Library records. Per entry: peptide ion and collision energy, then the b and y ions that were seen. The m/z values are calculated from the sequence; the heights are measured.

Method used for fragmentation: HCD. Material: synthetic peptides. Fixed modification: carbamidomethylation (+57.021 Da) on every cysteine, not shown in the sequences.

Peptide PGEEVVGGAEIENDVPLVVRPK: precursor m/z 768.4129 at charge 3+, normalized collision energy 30
mz[147.113]=0.010 (y1)
mz[155.081]=0.034 (b2)
mz[244.166]=0.030 (y2)
mz[284.124]=0.104 (b3)
mz[356.247]=0.006 (y6++)
mz[400.267]=0.052 (y3)
mz[404.774]=0.391 (y7++)
mz[413.167]=0.148 (b4)
mz[454.308]=0.034 (y8++)
mz[499.335]=0.094 (y4)
mz[512.235]=0.205 (b5)
mz[568.843]=0.007 (y10++)
mz[598.404]=0.151 (y5)
mz[611.304]=0.203 (b6)
mz[633.364]=0.007 (y11++)
mz[668.325]=0.028 (b7)
mz[689.906]=0.006 (y12++)
mz[711.488]=0.078 (y6)
mz[725.346]=0.038 (b8)
mz[796.384]=0.071 (b9)
mz[808.540]=1.000 (y7)
mz[818.457]=0.013 (y15++)
mz[846.968]=0.054 (y16++)
mz[896.502]=0.041 (y17++)
mz[907.609]=0.050 (y8)
mz[925.426]=0.180 (b10)
mz[946.036]=0.011 (y18++)
mz[1010.557]=0.011 (y19++)
mz[1022.636]=0.031 (y9)
mz[1038.510]=0.081 (b11)
mz[1103.589]=0.008 (y21++)
mz[1136.679]=0.039 (y10)
mz[1167.553]=0.034 (b12)
mz[1265.721]=0.038 (y11)
mz[1396.623]=0.106 (b14)
mz[1495.691]=0.025 (b15)

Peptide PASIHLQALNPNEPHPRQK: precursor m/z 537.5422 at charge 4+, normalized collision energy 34
mz[147.113]=0.886 (y1)
mz[169.097]=0.708 (b2)
mz[253.640]=0.323 (b5++)
mz[256.129]=0.130 (b3)
mz[275.171]=0.257 (y2)
mz[310.182]=0.124 (b6++)
mz[368.197]=0.115 (y9+++)
mz[369.213]=0.152 (b4)
mz[374.211]=0.337 (b7++)
mz[381.722]=0.362 (y6++)
mz[409.730]=0.356 (b8++)
mz[506.272]=0.467 (b5)
mz[510.271]=0.219 (y13+++)
mz[523.293]=0.405 (b10++)
mz[528.325]=1.000 (y4)
mz[551.791]=0.620 (y9++)
mz[593.652]=0.219 (y15+++)
mz[608.813]=0.355 (y10++)
mz[631.346]=0.770 (y16+++)
mz[660.357]=0.280 (y17+++)
mz[665.384]=0.251 (y5)
mz[684.036]=0.295 (y18+++)
mz[693.362]=0.212 (b13++)
mz[700.873]=0.241 (y12++)
mz[762.437]=0.783 (y6)
mz[818.452]=0.183 (b8)
mz[1102.575]=0.136 (y9)

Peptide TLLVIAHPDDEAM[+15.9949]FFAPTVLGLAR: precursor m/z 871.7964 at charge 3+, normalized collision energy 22
mz[175.119]=0.009 (y1)
mz[215.139]=0.053 (b2)
mz[246.156]=0.031 (y2)
mz[328.223]=0.051 (b3)
mz[359.240]=0.009 (y3)
mz[413.761]=0.400 (y8++)
mz[416.262]=0.104 (y4)
mz[427.292]=0.043 (b4)
mz[449.279]=0.122 (y9++)
mz[522.814]=0.021 (y10++)
mz[529.346]=0.081 (y5)
mz[540.376]=0.020 (b5)
mz[596.348]=0.044 (y11++)
mz[602.814]=0.015 (b11++)
mz[611.413]=0.016 (b6)
mz[628.414]=0.030 (y6)
mz[638.333]=0.097 (b12++)
mz[669.866]=0.055 (y12++)
mz[705.384]=0.014 (y13++)
mz[711.850]=0.518 (b13++)
mz[729.462]=0.023 (y7)
mz[748.472]=0.021 (b7)
mz[785.385]=0.362 (b14++)
mz[826.515]=1.000 (y8)
mz[858.919]=0.219 (b15++)
mz[894.437]=0.219 (b16++)
mz[897.552]=0.426 (y9)
mz[933.459]=0.013 (y17++)
mz[960.551]=0.005 (b9)
mz[1001.988]=0.007 (y18++)
mz[1037.507]=0.012 (y19++)
mz[1044.620]=0.182 (y10)
mz[1075.578]=0.012 (b10)
mz[1094.049]=0.021 (y20++)
mz[1099.564]=0.010 (b20++)
mz[1143.583]=0.019 (y21++)
mz[1191.688]=0.079 (y11)
mz[1200.125]=0.017 (y22++)
mz[1204.621]=0.022 (b11)
mz[1275.658]=0.063 (b12)
mz[1338.724]=0.007 (y12)
mz[1422.693]=0.082 (b13)
mz[1569.762]=0.030 (b14)
mz[1716.830]=0.022 (b15)
mz[1787.867]=0.044 (b16)

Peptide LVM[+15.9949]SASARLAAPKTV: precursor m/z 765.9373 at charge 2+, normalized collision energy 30
mz[213.160]=0.160 (b2)
mz[219.134]=0.090 (y2)
mz[347.229]=0.076 (y3)
mz[360.195]=0.128 (b3)
mz[444.282]=0.620 (y4)
mz[473.263]=0.056 (b9++)
mz[515.319]=0.128 (y5)
mz[544.300]=0.060 (b11++)
mz[586.356]=0.049 (y6)
mz[659.861]=0.331 (y13++)
mz[676.333]=0.135 (b7)
mz[707.398]=0.412 (b14++)
mz[709.395]=0.073 (y14++)
mz[1013.610]=0.154 (y10)
mz[1016.556]=0.214 (b10)
mz[1087.593]=1.000 (b11)
mz[1171.679]=0.187 (y12)
mz[1312.741]=0.064 (b13)
mz[1318.715]=0.099 (y13)

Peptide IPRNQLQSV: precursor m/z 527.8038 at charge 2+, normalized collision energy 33
mz[118.086]=0.270 (y1)
mz[205.118]=0.768 (y2)
mz[211.144]=0.029 (b2)
mz[305.177]=0.411 (b5++)
mz[333.177]=0.077 (y3)
mz[361.719]=0.135 (b6++)
mz[367.245]=0.040 (b3)
mz[425.748]=0.144 (b7++)
mz[446.261]=0.017 (y4)
mz[469.264]=0.079 (b8++)
mz[471.262]=0.068 (y8++)
mz[481.288]=0.062 (b4)
mz[609.347]=0.897 (b5)
mz[722.431]=1.000 (b6)
mz[844.464]=0.095 (y7)
mz[850.489]=0.855 (b7)
mz[937.521]=0.109 (b8)
mz[941.516]=0.536 (y8)